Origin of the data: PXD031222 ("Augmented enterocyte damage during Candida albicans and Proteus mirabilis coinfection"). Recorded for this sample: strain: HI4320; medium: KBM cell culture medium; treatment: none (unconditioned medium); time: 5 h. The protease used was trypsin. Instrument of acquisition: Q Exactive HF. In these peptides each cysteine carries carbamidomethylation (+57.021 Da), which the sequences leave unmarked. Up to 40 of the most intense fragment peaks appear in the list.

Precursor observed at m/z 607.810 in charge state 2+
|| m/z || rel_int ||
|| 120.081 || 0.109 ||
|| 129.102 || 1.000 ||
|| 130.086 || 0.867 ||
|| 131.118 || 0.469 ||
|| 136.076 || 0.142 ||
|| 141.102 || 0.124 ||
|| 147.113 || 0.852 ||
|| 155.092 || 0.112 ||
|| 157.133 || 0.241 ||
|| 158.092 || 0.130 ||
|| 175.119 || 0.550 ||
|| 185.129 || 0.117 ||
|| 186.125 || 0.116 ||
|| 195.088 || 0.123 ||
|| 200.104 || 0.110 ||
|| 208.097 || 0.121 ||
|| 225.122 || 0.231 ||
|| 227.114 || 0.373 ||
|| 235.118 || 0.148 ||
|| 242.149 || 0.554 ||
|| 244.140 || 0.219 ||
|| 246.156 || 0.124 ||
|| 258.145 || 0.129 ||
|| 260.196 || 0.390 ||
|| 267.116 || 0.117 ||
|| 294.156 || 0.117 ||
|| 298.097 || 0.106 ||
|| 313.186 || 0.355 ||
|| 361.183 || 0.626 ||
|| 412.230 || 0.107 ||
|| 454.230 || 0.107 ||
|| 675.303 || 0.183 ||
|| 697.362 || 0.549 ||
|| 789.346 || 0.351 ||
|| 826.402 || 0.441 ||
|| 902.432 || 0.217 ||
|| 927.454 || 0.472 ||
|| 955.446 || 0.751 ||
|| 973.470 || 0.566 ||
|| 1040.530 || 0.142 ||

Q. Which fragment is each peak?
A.
y3	361.183
y9	973.470
b2	242.149
y1	175.119
b3	313.186
y7	789.346
b2-NH3	225.122
y8	902.432
y6	675.303
y1-NH3	158.092

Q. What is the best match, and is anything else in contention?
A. LQAINAQDGER
Posterior probability: 0.99
Runners-up: none close

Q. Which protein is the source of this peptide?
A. 5-methyltetrahydropteroyltriglutamate--homocysteine methyltransferase (metE, B4EWC2, Proteus mirabilis), residues 399 to 409.

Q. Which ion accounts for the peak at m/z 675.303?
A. The peak at m/z 675.303 comes from y6, that is, the last 6 residues (AQDGER), charge 1+.

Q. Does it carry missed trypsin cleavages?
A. No missed sites.

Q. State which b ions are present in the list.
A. b2 and b3.